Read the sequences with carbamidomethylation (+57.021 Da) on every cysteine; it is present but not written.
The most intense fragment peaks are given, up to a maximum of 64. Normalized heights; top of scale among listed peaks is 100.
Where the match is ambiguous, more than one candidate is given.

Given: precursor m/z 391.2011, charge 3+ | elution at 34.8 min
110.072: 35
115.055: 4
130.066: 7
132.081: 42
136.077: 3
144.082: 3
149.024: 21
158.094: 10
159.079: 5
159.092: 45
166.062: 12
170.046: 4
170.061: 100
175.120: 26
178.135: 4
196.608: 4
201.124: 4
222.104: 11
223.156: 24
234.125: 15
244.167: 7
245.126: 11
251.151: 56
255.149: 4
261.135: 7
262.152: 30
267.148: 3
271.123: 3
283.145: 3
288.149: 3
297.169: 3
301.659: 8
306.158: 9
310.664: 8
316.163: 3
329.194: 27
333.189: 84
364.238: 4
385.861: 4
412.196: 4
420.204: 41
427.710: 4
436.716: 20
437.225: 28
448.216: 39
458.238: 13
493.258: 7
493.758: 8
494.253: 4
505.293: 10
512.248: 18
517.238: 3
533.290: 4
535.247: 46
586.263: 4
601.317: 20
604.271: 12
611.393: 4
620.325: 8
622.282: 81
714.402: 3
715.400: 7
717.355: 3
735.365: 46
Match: WLHISSDASR
Conf.: very strong, 99%
Formula: C51H78N16O16; Calculated mass: 1170.5782 Da; Precursor error: +2.8 ppm; Backbone bonds with an ion: 9 of 9; Residues whose order the peaks leave open: none
Annotated peaks:
m/z 175.120: y1
m/z 262.152: y2
m/z 333.189: y3
m/z 448.216: y4
m/z 535.247: y5
m/z 622.282: y6
m/z 735.365: y7
m/z 436.716: y8++
m/z 493.258: y9++
m/z 420.204: b7++
m/z 158.094: y1-NH3
m/z 245.126: y2-NH3
m/z 316.163: y3-NH3
m/z 517.238: y5-H2O
m/z 604.271: y6-H2O
m/z 717.355: y7-H2O
m/z 427.710: y8-H2O++
m/z 159.079: int. AS
m/z 201.124: int. IS
m/z 223.156: int. LH-CO
m/z 251.151: int. LH
m/z 364.238: int. LHI
m/z 110.072: imm H
m/z 159.092: imm W
m/z 493.758: y9++ iso1

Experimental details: The sample was taken from Homo sapiens. Fragmentation: HCD.